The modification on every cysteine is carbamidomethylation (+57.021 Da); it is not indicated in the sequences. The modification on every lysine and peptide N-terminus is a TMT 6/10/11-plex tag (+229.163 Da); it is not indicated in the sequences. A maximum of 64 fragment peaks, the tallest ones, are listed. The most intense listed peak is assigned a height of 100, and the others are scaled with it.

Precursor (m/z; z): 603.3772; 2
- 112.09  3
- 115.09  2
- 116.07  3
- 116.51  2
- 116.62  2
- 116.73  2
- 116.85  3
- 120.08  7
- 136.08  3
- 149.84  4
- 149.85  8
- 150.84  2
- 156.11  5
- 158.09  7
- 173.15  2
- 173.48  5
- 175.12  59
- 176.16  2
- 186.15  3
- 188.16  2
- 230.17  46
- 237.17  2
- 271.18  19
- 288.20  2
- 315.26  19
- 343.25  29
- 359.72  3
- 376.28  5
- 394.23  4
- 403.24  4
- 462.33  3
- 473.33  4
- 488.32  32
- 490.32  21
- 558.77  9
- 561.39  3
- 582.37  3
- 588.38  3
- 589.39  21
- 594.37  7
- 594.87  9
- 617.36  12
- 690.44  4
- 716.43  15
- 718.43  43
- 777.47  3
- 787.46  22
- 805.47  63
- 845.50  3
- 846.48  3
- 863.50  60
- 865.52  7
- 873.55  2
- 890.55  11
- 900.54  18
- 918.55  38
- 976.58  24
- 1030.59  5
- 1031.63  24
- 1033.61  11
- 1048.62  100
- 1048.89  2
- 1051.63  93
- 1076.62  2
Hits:
- LFVESILR | very strong
Mods: only the fixed ones
Formula: C54[13C]4H97N12[15N]O14
Calculated mass: 1204.7382 Da
Precursor mass error: +1.3 ppm
Explained intensity: 64%
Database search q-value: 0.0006
Protein's organism: Chlamydomonas reinhardtii
Measured neutral mass: 1204.740 Da
Labelled peaks:
* 112.09 = imm(R-NH3)
* 120.08 = imm(F)
* 158.09 = y1-NH3
* 175.12 = y1
* 230.17 = intact tag
* 271.18 = y2-NH3
* 288.20 = y2
* 315.26 = a1
* 343.25 = b1
* 462.33 = a2
* 488.32 = y4
* 490.32 = b2
* 561.39 = a3
* 589.39 = b3
* 594.37 = prec-H2O²⁺
* 594.87 = prec-H2O²⁺ iso1
* 617.36 = y5
* 690.44 = a4
* 716.43 = y6
* 718.43 = b4
* 777.47 = a5
* 787.46 = b5-H2O
* 805.47 = b5
* 846.48 = y7-NH3
* 863.50 = y7
* 890.55 = a6
* 900.54 = b6-H2O
* 918.55 = b6
* 1031.63 = b7

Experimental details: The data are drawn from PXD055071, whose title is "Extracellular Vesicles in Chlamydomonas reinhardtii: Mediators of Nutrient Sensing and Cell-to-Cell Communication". The biological source of the sample is Chlamydomonas reinhardtii. The sample: material: extracellular vesicles from culture medium. Digested with trypsin. MS/MS on Orbitrap Fusion, fragmentation by HCD.